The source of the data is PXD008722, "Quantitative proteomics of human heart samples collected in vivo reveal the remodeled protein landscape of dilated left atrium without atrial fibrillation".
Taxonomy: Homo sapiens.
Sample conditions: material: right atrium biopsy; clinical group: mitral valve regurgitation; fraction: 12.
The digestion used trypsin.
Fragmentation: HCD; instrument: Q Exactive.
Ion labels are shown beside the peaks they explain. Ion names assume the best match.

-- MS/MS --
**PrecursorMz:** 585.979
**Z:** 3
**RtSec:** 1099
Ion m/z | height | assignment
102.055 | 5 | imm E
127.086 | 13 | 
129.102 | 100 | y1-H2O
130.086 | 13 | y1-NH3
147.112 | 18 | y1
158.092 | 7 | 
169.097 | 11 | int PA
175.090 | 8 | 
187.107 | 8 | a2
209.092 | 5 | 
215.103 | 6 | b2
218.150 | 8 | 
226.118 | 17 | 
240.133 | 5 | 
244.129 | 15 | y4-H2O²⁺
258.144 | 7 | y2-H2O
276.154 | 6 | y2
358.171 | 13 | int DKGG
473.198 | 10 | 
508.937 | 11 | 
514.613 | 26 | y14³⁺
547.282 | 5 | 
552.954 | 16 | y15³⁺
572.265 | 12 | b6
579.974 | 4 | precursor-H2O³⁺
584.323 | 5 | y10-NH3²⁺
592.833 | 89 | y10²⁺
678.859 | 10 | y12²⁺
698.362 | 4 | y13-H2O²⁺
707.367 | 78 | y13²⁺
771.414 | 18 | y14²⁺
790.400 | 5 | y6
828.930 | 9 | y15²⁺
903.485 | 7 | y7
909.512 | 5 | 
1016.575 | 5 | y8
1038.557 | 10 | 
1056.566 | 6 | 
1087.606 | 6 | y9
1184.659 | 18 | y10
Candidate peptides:
- VDKGGDPALIRETQEK (very high)
Mods: none; Elemental formula: C74H126N22O27; Backbone bonds with an ion: 11 of 15; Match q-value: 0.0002; Source protein: Serine--tRNA ligase, cytoplasmic (SARS1, P49591); Location: 10-25; Taxon: Homo sapiens; Measured neutral mass: 1754.915 Da; Residues whose order the peaks leave open: G5-D6, R11-Q14